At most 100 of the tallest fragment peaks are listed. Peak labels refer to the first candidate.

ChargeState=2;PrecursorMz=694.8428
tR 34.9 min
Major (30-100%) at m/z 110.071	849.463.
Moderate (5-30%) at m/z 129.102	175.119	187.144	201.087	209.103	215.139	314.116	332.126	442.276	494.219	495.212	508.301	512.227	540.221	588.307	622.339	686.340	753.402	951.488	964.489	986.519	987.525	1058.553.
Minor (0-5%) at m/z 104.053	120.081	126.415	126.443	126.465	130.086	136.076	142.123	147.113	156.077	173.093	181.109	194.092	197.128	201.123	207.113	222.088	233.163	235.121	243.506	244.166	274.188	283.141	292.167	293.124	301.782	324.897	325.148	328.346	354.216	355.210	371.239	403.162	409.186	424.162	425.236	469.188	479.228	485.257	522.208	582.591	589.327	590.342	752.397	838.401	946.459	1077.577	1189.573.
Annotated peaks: y1 (175.119); y2 (274.188); y3 (371.239); y4 (442.276); y6 (752.397); y7 (849.463); y7^2 (425.236); y8 (986.519); b2 (201.087); b3 (332.126); b4 (403.162); b5 (540.221); y3-NH3 (354.216); y8-NH3^2 (485.257); b3-H2O (314.116); b5-H2O (522.208); a2 (173.093); a5 (512.227); internal-AH-CO (181.109); internal-PV (197.128); internal-AH (209.103); internal-PYFA (479.228); imm M (104.053); imm H (110.071); imm F (120.081); imm Y (136.076)
Ranked matches:
* EAMAHPYFAPVR (firm, 99%)
Modifications: none
Formula: C64H93N17O16S
Precursor mass error: +0.3 ppm
Matched intensity: 61%
Cleavages seen: 9 of 11
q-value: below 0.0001
Protein match: Casein kinase II subunit alpha (SMACR_02854, A0A8S8ZX55)
Residues: 310-321
Organism: Sordaria macrospora
Observed mass: 1387.671 Da

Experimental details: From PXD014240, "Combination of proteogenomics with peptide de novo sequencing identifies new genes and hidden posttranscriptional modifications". Taxonomy: Sordaria macrospora. Cleaved with trypsin.